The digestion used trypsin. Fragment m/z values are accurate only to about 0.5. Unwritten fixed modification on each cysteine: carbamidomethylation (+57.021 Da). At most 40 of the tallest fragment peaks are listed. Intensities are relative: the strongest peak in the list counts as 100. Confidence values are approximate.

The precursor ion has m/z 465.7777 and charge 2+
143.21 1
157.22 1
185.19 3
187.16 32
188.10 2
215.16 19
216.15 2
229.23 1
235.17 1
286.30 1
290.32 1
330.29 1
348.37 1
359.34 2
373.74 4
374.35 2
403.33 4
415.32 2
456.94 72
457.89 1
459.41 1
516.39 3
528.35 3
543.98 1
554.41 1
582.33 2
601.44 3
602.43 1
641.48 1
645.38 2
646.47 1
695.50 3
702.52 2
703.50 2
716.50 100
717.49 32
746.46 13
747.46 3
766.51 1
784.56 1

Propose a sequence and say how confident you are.
TIDELIVK [near certain]

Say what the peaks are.
y5 at 601.44, y6 at 716.50, y7²⁺ at 415.32, b2 at 215.16, a2 at 187.16, p-H2O²⁺ at 456.94, y5+i at 602.43, y6+i at 717.49

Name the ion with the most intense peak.
m/z 716.50 corresponds to y6, i.e. the last 6 residues (DELIVK), charge 1+.

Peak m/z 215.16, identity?
What appears at m/z 215.16 is b2, namely the first 2 residues (TI), charge 1+.